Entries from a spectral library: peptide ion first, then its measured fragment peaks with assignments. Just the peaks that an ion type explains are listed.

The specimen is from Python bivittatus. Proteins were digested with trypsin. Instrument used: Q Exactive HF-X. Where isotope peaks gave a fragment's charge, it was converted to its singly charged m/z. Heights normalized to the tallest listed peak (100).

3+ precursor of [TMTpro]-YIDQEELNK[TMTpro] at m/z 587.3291
[136.075, 1] <immonium Y>
[201.123, 1] <ID-CO internal>
[215.139, 6] <EL-CO internal>
[225.123, 3] <EL-H2O internal>
[228.134, 2] <LN internal>
[229.118, 8] <ID internal>
[230.113, 1] <QE-CO internal>
[231.098, 3] <EE-CO internal>
[240.098, 3] <QE-H2O internal>
[241.082, 21] <EE-H2O internal>
[243.134, 1] <EL internal>
[244.093, 14] <DQ internal>
[258.108, 7] <QE internal>
[259.092, 8] <EE internal>
[283.185, 2] <y2(2+)>
[305.214, 34] <whole tag>
[357.177, 2] <IDQ internal>
[373.136, 3] <DQE internal>
[440.283, 14] <a1>
[451.320, 50] <y1>
[468.278, 93] <b1>
[547.353, 2] <y2-H2O>
[548.336, 17] <y2-NH3>
[553.367, 7] <a2>
[565.363, 79] <y2>
[581.362, 69] <b2>
[661.420, 4] <y3-NH3>
[678.447, 27] <y3>
[696.389, 100] <b3>
[789.480, 2] <y4-H2O>
[790.464, 3] <y4-NH3>
[796.452, 8] <a4>
[806.434, 2] <b4-H2O>
[807.490, 9] <y4>
[824.447, 49] <b4>
[925.496, 6] <a5>
[935.478, 1] <b5-H2O>
[936.464, 3] <b5-NH3>
[936.532, 2] <y5>
[953.489, 32] <b5>
[1054.537, 5] <a6>
[1064.521, 1] <b6-H2O>
[1065.511, 2] <b6-NH3>
[1082.532, 24] <b6>
P(correct): 99%